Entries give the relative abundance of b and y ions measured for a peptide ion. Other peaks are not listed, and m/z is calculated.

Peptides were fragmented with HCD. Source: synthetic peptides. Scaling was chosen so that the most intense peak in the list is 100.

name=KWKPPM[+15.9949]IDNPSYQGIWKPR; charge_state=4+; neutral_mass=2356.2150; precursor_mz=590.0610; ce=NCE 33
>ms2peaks
1231.66	1 y10
1134.61	3 y9
1126.57	2 b9
1047.57	10 y8
1012.53	2 b8
957.98	9 y16^2+
909.45	2 y15^2+
884.51	26 y7
829.90	7 b14^2+
787.41	4 y13^2+
784.42	2 b6
756.45	74 y6
743.71	3 y18^3+
737.36	9 b12^2+
730.87	7 y12^2+
699.43	16 y5
681.69	3 y17^3+
673.35	9 y11^2+
655.83	25 b11^2+
638.99	19 y16^3+
616.33	36 y10^2+
612.32	5 b10^2+
606.64	2 y15^3+
591.30	2 b15^3+
586.35	100 y4
567.81	8 y9^2+
563.79	55 b9^2+
553.60	2 b14^3+
540.33	1 b4
524.29	14 y8^2+
506.77	13 b8^2+
449.25	3 b7^2+
443.28	10 b3
442.76	7 y7^2+
437.56	2 b11^3+
411.22	9 y10^3+
400.27	30 y3
392.71	6 b6^2+
378.73	16 y6^2+
350.22	7 y5^2+
319.19	1 b5^2+
315.18	25 b2
293.68	18 y4^2+
272.17	46 y2
270.67	1 b4^2+
200.64	1 y3^2+
175.12	23 y1
158.09	3 b2^2+

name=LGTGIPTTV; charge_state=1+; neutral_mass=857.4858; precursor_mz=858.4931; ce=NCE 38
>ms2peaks
530.32	2 y5
442.27	5 b5
417.23	83 y4
329.18	55 b4
320.18	24 y3
272.16	17 b3
219.13	100 y2
171.11	99 b2
118.09	6 y1

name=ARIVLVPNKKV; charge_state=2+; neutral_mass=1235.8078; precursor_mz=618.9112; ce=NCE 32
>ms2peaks
991.64	59 b9
863.55	38 b8
652.45	100 b6
585.37	12 y5
560.37	26 b10^2+
553.38	23 b5
246.18	26 y2

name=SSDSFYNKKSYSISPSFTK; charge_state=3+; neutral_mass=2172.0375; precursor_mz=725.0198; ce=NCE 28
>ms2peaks
1116.56	47 y10
1029.53	31 y9
999.99	42 y17^2+
942.48	48 y16^2+
898.96	45 y15^2+
866.46	87 y8
846.40	16 b15^2+
825.43	100 y14^2+
779.43	48 y7
743.90	25 y13^2+
686.88	17 y12^2+
666.35	95 y6
622.83	10 y11^2+
579.31	71 y5
572.77	37 b10^2+
529.25	12 b9^2+
524.20	14 b5
482.26	10 y4
377.13	38 b4
290.10	31 b3
248.16	31 y2
175.07	58 b2
147.11	58 y1

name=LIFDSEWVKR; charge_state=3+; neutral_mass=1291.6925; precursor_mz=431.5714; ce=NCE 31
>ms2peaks
1066.53	7 y8
919.46	40 y7
804.44	45 y6
717.40	14 y5
590.31	13 y9^2+
588.36	35 y4
533.77	100 y8^2+
460.24	29 y7^2+
402.72	43 y6^2+
402.28	19 y3
303.21	13 y2
294.68	8 y4^2+
227.18	24 b2
175.12	25 y1

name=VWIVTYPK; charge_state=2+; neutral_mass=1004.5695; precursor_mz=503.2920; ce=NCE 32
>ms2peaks
906.51	17 y7
720.43	100 y6
607.34	41 y5
508.28	27 y4
407.23	18 y3
286.15	64 b2
244.17	83 y2
147.11	19 y1

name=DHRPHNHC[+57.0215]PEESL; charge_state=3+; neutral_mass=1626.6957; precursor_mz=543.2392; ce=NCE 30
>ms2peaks
1054.44	18 b8
894.41	20 b7
757.35	13 b6
748.81	37 b12^2+
734.30	3 y6
705.29	100 b11^2+
643.31	9 b5
640.77	78 b10^2+
576.25	7 b9^2+
574.27	5 y5
527.72	73 b8^2+
447.71	21 b7^2+
409.19	23 b3
379.18	2 b6^2+
348.18	4 y3
322.16	3 b5^2+
253.09	10 b2
219.13	97 y2
132.10	86 y1
110.07	6 imm(H)

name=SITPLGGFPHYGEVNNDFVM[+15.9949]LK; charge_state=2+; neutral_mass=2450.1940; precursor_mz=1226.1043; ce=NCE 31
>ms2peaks
1678.79	65 y14
1444.68	18 y12
1356.66	31 b13
1281.61	42 y11
1170.59	21 b11
1075.52	52 y19^2+
1007.53	32 b10
996.48	24 y8
970.45	23 y17^2+
839.90	36 y14^2+
791.37	21 y13^2+
773.42	22 b8
653.37	41 y5
506.30	15 y4
407.23	100 y3
302.17	43 b3
260.20	35 y2
201.12	68 b2
147.11	28 y1

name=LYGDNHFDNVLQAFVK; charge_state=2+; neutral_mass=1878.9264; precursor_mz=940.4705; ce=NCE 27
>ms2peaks
1733.83	9 b15
1634.76	20 b14
1603.79	6 y14
1487.69	27 b13
1431.74	5 y12
1416.65	26 b12
1317.69	23 y11
1288.60	35 b11
1180.64	58 y10
1175.51	42 b10
1076.44	14 b9
1033.57	43 y9
962.40	24 b8
918.54	28 y8
883.93	42 y15^2+
867.42	7 b15^2+
847.37	30 b7
817.88	11 b14^2+
804.50	6 y7
802.40	100 y14^2+
773.89	14 y13^2+
744.35	69 b13^2+
716.37	44 y12^2+
708.83	45 b12^2+
705.43	31 y6
700.30	62 b6
659.35	25 y11^2+
644.80	11 b11^2+
592.35	32 y5
588.26	19 b10^2+
563.25	10 b5
538.73	2 b9^2+
464.29	59 y4
449.20	7 b4
393.25	48 y3
277.15	13 b2
246.18	53 y2
147.11	42 y1

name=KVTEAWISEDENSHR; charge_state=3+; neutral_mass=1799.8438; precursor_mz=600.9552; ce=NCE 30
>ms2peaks
1343.60	2 y11
1272.56	5 y10
1159.56	4 b10
1086.48	21 y9
1044.54	1 b9
973.40	100 y8
915.49	4 b8
836.88	6 y14^2+
828.46	14 b7
787.35	20 y13^2+
757.32	41 y6
736.82	3 y12^2+
715.38	63 b6
672.30	7 y11^2+
642.30	21 y5
636.78	7 y10^2+
543.74	8 y9^2+
529.30	19 b5
513.25	19 y4
458.26	5 b4
458.25	5 b8^2+
399.21	11 y3
379.16	9 y6^2+
358.19	7 b6^2+
329.22	1 b3
321.65	4 y5^2+
312.18	4 y2
257.13	1 y4^2+
228.17	5 b2
200.11	1 y3^2+
175.12	9 y1

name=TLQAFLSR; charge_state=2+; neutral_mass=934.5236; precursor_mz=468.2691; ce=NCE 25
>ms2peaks
834.48	1 y7
761.42	1 b7
721.40	100 y6
674.39	2 b6
593.34	59 y5
561.30	2 b5
522.30	25 y4
417.75	5 y7^2+
414.23	5 b4
375.24	11 y3
361.20	19 y6^2+
343.20	12 b3
297.17	1 y5^2+
262.15	15 y2
261.66	3 y4^2+
215.14	40 b2
175.12	3 y1

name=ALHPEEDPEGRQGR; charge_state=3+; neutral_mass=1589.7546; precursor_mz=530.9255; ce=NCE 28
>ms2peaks
1018.45	1 b9
799.42	2 y7
792.35	17 b7
703.82	6 y12^2+
677.33	1 b6
635.29	100 y11^2+
586.77	2 y10^2+
573.32	1 y5
548.28	1 b5
522.25	2 y9^2+
457.73	2 y8^2+
400.21	84 y7^2+
360.20	1 y3
322.19	29 b3
287.16	7 y5^2+
185.13	1 b2
175.12	1 y1

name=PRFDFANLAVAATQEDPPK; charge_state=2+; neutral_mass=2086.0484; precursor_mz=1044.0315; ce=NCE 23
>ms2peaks
1746.84	64 b16
1631.82	4 b15
1571.81	4 y15
1374.72	2 b13
1273.67	2 b12
1202.63	2 b11
1131.59	3 b10
1126.57	2 y11
961.49	3 b8
956.47	5 y9
873.93	2 b16^2+
814.39	2 y7
516.26	7 b4
456.25	2 y4
341.22	100 y3
244.17	2 y2
147.11	1 y1